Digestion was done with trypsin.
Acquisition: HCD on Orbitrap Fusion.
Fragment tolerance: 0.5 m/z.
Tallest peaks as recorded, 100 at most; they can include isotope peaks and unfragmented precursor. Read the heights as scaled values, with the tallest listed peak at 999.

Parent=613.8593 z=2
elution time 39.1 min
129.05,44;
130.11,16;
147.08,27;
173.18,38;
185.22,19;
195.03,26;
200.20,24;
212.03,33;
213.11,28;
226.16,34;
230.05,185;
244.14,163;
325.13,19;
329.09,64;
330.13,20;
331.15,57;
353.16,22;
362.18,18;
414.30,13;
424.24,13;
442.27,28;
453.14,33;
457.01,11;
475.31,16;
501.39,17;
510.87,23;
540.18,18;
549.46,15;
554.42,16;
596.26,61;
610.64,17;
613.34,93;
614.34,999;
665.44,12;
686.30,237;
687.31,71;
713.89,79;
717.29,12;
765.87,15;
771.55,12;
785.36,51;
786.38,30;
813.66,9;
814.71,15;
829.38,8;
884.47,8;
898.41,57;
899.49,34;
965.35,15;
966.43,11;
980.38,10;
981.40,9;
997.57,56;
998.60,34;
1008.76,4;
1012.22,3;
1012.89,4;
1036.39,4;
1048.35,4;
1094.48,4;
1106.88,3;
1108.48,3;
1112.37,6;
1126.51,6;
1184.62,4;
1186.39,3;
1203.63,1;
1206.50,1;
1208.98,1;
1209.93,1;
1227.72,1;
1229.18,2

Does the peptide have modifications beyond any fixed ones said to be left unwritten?
Negative.

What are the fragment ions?
129.05: y1-H2O | 147.08: y1 | 212.03: b2-H2O | 230.05: b2 | 329.09: b3 | 362.18: y3 | 414.30: a4 | 424.24: b4-H2O | 442.27: b4 | 475.31: y4 | 686.30: y6 | 687.31: y6 iso1 | 785.36: y7 | 786.38: y7 iso1 | 898.41: y8 | 899.49: y8 iso1 | 997.57: y9 | 998.60: y9 iso1

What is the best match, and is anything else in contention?
TQVLVPNIQSK
Posterior probability: 99%